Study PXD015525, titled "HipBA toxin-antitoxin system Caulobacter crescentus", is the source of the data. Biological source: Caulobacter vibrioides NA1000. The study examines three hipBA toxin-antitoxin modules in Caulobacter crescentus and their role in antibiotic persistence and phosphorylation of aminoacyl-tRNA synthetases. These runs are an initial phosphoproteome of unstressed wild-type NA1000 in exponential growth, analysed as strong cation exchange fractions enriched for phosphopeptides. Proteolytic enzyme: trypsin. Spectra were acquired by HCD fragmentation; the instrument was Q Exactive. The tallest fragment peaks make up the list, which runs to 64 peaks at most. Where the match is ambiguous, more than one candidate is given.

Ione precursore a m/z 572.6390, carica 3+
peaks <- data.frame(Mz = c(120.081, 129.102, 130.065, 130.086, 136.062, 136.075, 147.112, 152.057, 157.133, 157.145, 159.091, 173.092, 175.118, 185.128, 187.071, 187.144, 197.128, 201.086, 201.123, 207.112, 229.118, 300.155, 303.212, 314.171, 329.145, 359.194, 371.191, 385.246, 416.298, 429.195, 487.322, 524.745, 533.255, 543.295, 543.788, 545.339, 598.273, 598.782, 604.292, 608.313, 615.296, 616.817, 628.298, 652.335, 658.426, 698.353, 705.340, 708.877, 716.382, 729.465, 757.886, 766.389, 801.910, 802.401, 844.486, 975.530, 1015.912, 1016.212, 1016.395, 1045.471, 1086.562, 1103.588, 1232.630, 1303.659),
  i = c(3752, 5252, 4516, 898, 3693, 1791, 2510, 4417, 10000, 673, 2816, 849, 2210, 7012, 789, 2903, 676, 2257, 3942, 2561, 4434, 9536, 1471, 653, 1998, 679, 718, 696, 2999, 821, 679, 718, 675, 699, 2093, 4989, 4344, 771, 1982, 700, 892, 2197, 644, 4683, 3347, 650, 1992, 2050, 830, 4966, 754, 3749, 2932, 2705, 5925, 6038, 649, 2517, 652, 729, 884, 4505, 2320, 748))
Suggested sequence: LADLAEQMDAIEIRK (almost certain, 99%)
Molecular formula: C73H126N20O25S | Intensity explained: 67% | Species: Caulobacter vibrioides
Peaks accounted for:
| m/z | ion |
|---|---|
| 157.133 | a2 |
| 300.155 | b3 |
| 185.128 | b2 |
| 975.530 | y8 |
| 844.486 | y7 |
| 129.102 | y1-H2O |
| 545.339 | y4 |
| 729.465 | y6 |
| 652.335 | y11++ |
| 1103.588 | y9 |
| 229.118 | DL internal |
| 201.123 | DL-CO internal |
| 766.389 | y13++ |
| 658.426 | y5 |
| 416.298 | y3 |
| 801.910 | y14++ |
| 147.112 | y1 |
| 1232.630 | y10 |
| 201.086 | AE internal |
| 616.817 | y10++ |
| 543.788 | y9-NH3++ |
| 708.877 | y12++ |
| 329.145 | AEQ internal |
| 303.212 | y2 |
| 130.086 | y1-NH3 |
| 1086.562 | y9-NH3 |
| 173.092 | AE-CO internal |
| 429.195 | DLAE internal |
| 187.071 | AD internal |
| 757.886 | y13-NH3++ |
| 1303.659 | y11 |
| 371.191 | ADLA internal |
| 543.295 | y9-H2O++ |
| 314.171 | LAE internal |